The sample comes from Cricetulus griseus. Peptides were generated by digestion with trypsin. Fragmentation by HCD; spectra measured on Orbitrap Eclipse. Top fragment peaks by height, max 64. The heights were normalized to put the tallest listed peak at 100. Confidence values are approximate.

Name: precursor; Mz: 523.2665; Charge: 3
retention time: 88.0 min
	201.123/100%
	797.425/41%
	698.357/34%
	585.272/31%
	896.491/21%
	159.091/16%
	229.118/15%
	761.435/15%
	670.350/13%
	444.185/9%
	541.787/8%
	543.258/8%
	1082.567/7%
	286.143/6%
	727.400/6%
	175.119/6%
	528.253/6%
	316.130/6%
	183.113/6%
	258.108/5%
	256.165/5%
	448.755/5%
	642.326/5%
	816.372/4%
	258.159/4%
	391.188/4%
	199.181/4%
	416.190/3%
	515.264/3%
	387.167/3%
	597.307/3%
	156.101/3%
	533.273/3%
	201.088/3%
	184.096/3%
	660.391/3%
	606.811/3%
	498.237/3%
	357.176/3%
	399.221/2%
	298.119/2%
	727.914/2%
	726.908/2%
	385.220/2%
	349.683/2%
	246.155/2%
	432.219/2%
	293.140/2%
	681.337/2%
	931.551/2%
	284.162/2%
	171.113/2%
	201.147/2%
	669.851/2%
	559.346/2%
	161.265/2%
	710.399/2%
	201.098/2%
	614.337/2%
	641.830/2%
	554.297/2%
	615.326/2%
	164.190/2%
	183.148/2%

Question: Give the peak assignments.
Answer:
m/z 201.12: a2
m/z 797.43: y7
m/z 698.36: y6
m/z 585.27: y5
m/z 896.49: y8
m/z 159.09: imm. W
m/z 229.12: b2
m/z 670.35: y12 2+
m/z 444.19: internal GAEW
m/z 541.79: y9 2+
m/z 1082.57: y9
m/z 286.14: b3
m/z 175.12: y1
m/z 528.25: y4
m/z 316.13: internal EW
m/z 258.11: internal GAE
m/z 448.76: y8 2+
m/z 391.19: y3
m/z 387.17: internal AEW
m/z 597.31: y10-H2O 2+
m/z 533.27: y9-NH3 2+
m/z 201.09: internal AE
m/z 357.18: b4
m/z 399.22: y7 2+
m/z 298.12: internal EW-H2O
m/z 385.22: internal WVV
m/z 349.68: y6 2+
m/z 293.14: y5 2+
m/z 681.34: y6-NH3
m/z 171.11: internal LG
m/z 641.83: y11 2+

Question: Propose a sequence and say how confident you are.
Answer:
* DLGAEWVVLGHSER - confident, 99%

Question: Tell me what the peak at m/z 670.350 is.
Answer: m/z 670.350 corresponds to y12 2+, i.e. the last 12 residues (GAEWVVLGHSER), charge 2+.

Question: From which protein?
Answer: Triosephosphate isomerase (A0A8C2N272), residues 123 to 136; number of other genes with the same peptide: 3.

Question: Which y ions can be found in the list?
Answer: y1, y3, y4, y5, y6, y7, y8, y9, y11 and y12.